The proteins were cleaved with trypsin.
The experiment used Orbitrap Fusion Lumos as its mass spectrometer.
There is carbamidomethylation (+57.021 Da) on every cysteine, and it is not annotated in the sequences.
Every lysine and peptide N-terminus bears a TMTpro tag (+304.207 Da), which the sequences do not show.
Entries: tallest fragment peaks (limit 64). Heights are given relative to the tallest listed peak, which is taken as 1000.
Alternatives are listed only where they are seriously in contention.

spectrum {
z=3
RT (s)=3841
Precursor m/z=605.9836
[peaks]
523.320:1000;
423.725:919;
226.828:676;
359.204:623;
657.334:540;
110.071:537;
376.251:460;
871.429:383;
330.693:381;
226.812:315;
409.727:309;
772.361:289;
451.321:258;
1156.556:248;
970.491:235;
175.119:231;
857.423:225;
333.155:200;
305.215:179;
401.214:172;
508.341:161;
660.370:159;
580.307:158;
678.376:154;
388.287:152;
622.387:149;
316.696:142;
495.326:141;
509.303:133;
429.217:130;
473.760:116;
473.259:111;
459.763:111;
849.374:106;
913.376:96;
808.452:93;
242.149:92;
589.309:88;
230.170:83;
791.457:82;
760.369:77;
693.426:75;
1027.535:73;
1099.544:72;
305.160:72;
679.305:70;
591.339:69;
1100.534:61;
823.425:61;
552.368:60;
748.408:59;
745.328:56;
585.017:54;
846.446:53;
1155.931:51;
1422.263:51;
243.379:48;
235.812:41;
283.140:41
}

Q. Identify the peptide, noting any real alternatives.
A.
  AFHGEVVDYATFR 0.99

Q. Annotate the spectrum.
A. 523.320 is b2, 423.725 is b5(2+), 359.204 is b4(2+), 657.334 is y5, 110.071 is immonium H, 376.251 is b1, 871.429 is y7, 330.693 is b3(2+), 772.361 is y6, 1156.556 is y10, 970.491 is y8, 175.119 is y1, 305.215 is intact tag, 580.307 is b8(2+), 495.326 is a2, 473.760 is b6(2+) M+1, 473.259 is b6(2+), 1099.544 is y9, 305.160 is y2-NH3, 846.446 is b5

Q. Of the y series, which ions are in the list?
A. y1, y5, y6, y7, y8, y9 and y10.